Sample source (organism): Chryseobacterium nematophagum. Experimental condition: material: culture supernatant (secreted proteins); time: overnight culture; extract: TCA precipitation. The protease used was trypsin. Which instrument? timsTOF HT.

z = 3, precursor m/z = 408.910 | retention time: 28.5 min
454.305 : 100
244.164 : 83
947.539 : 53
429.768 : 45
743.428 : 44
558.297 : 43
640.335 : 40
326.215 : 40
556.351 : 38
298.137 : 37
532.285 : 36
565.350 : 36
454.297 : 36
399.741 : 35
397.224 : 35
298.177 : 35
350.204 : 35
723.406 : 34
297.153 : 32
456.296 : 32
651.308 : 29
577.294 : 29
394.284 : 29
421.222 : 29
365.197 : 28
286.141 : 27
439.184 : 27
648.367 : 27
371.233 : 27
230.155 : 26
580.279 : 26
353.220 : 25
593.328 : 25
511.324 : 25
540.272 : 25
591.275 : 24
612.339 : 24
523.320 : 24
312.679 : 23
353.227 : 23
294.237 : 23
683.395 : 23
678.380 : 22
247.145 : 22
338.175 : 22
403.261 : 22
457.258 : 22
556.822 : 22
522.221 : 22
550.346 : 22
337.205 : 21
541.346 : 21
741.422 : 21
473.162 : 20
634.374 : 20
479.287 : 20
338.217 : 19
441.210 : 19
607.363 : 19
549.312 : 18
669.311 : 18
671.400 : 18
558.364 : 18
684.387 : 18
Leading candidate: LKELGETPLPK (confidence 98%)
PTMs: none; Chemical formula: C56H97N13O17; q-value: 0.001; Protein match: S-adenosylmethionine:tRNA ribosyltransferase-isomerase (queA, A0A3M7LDS9); Location: 148-158; Organism: Chryseobacterium nematophagum; Neutral mass: 1223.708 Da; Order not shown by the fragments: L1-E3, E6-T7, P8-L9, P10-K11
Peak annotations:
y(2): 244.16
y(4): 454.31
y(6): 684.39
y(7): 741.42
b(3): 371.23
b(5): 541.35
y(7)-H2O: 723.41
b(3)-H2O: 353.22
b(5)-H2O: 523.32